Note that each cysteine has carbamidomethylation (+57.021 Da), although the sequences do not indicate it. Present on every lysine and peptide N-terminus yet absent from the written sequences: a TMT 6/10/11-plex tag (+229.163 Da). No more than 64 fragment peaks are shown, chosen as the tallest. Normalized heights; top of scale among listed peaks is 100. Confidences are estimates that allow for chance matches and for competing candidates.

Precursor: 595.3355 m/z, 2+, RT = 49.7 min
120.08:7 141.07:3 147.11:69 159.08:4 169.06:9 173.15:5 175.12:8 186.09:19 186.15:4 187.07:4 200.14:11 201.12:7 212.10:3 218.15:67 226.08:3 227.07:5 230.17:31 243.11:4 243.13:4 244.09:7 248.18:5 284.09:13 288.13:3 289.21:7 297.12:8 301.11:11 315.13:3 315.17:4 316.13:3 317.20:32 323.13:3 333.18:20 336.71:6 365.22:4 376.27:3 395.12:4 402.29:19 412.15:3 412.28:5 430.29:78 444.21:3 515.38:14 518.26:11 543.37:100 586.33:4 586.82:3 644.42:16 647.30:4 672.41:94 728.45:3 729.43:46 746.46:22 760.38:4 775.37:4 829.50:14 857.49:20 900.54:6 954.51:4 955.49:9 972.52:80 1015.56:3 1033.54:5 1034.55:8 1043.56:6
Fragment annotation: 175.12 y1 | 518.26 y4 | 647.30 y5 | 760.38 y6 | 317.20 b1 | 430.29 b2 | 543.37 b3 | 672.41 b4 | 412.28 b2-H2O | 289.21 a1 | 402.29 a2 | 515.38 a3 | 644.42 a4 | 586.33 parent-H2O++ | 586.82 parent-NH3++ | 230.17 tag ion
Proposed peptide: SILEDLDR [95%]
Molecular formula: C48[13C]4H89N12[15N]O18
Calculated monoisotopic mass: 1188.6553 Da
Error: +1.0 ppm
Taxon: Homo sapiens
Precursor neutral mass: 1188.656 Da

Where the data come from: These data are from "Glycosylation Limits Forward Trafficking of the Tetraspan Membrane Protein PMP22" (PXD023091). Sampled organism(s): Homo sapiens. The sample: strain: HEK293; material: cell lysate; treatment: anti-myc co-immunoprecipitation (PMP22 bait); extract: anti-myc immunoprecipitate; method: TMT 6-plex, MudPIT LC-MS/MS. The protease here was trypsin. The data were collected using HCD fragmentation.